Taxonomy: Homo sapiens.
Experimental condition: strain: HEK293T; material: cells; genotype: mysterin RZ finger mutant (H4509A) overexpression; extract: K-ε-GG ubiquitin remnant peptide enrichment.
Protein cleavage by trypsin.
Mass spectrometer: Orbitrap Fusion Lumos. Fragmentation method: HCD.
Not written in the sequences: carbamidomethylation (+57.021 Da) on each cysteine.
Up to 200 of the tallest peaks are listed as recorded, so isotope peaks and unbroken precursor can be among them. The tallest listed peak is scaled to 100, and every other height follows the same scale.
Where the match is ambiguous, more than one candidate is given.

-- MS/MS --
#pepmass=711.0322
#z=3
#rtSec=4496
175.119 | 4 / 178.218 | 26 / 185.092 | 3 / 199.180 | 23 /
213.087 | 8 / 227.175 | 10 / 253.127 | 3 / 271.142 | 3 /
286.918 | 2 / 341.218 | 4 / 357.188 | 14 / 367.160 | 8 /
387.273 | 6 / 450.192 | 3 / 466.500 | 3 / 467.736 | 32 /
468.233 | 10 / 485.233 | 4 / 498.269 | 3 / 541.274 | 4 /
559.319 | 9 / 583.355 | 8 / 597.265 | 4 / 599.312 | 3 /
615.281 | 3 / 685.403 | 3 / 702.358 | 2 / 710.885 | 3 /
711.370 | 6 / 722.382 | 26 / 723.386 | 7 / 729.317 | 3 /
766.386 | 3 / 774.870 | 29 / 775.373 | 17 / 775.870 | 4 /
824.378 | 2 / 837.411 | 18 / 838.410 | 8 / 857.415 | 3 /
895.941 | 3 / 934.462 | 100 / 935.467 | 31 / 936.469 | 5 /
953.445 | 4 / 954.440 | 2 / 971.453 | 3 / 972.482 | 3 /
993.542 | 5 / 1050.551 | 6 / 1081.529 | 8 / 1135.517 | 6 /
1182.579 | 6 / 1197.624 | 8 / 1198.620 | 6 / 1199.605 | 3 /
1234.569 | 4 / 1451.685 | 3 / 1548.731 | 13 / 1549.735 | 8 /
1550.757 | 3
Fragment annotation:
y1 175.119
y3 387.273
y5 559.319
y6 722.382
y7 837.411
y8 934.462
y8 2+ 467.736
y9 1081.529
y9 2+ 541.274
y10 1182.579
y13 1451.685
y14 1548.731
y14 2+ 774.870
y15 2+ 895.941
b2 227.175
b3 341.218
b4 583.355
b9 1050.551
b10 1197.624
b10 2+ 599.312
a2 199.180
int PD-CO 185.092
int PD 213.087
int NK(gg) 357.188
int PGPD 367.160
int PGPDTF 615.281
y8 2+ isotope 468.233
y6 isotope 723.386
y14 2+ isotope 775.373
y14 2+ 2nd isotope 775.870
y7 isotope 838.410
y8 isotope 935.467
y8 2nd isotope 936.469
b10 isotope 1198.620
y14 isotope 1549.735
Match: LINK(gg)PGPDTFPDYGDVLR (very strong)
Elemental formula: C96H147N25O30
Monoisotopic mass: 2130.0746 Da
Matched intensity: 81%
Bonds covered: 12 of 17
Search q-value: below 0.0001
Source protein: Death domain-associated protein 6 (DAXX, Q9UER7)
Protein's organism: Homo sapiens
Measured neutral mass: 2130.075 Da
Order not shown by the fragments: G6-D8, G14-D15, V16-L17